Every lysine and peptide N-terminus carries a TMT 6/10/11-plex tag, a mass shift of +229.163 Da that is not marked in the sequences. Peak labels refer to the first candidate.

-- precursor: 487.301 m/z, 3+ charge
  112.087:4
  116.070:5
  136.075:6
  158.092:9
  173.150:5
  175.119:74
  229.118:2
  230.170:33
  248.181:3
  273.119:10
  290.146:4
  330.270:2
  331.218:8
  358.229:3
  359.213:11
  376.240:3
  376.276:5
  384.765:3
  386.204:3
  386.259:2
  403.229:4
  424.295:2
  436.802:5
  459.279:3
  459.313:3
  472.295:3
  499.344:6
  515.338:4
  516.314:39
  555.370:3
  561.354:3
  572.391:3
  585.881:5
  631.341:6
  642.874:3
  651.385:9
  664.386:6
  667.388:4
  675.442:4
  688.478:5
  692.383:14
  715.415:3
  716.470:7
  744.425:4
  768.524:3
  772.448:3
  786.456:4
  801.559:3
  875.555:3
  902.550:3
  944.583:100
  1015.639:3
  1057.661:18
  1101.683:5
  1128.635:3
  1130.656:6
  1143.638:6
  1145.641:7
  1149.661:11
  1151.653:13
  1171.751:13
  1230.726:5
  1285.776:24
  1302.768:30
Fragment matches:
175.119 → y1 +R
290.146 → y2 +D
403.229 → y3 +L
516.314 → y4 +I
631.341 → y5 +D
744.425 → y6 +L
1101.683 → y7 +K
359.213 → b1 +E
716.470 → b2 +K
944.583 → b4 +LD
1057.661 → b5 +I
585.881 → b6^2 +L
1285.776 → b7 +D
158.092 → y1-NH3
273.119 → y2-NH3
386.204 → y3-NH3
331.218 → a1
688.478 → a2
801.559 → a3
229.118 → internal-LD
112.087 → immonium R-NH3
230.170 → tag ion
Best candidate: EKLDILDR
ID confidence: firm, 99%
Calculated monoisotopic mass: 1458.8812 Da | Explained intensity: 62% | Bond coverage: 7 of 7 | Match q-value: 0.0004 | Observed mass: 1458.881 Da | Residues whose order the peaks leave open: none

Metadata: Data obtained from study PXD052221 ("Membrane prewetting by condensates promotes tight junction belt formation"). Species: Canis lupus familiaris. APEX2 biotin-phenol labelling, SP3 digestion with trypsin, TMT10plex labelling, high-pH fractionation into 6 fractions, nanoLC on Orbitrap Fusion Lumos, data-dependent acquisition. Sample conditions: strain: MDCK-II. Digestion of the proteins employed trypsin. MS instrument: Orbitrap Fusion Lumos.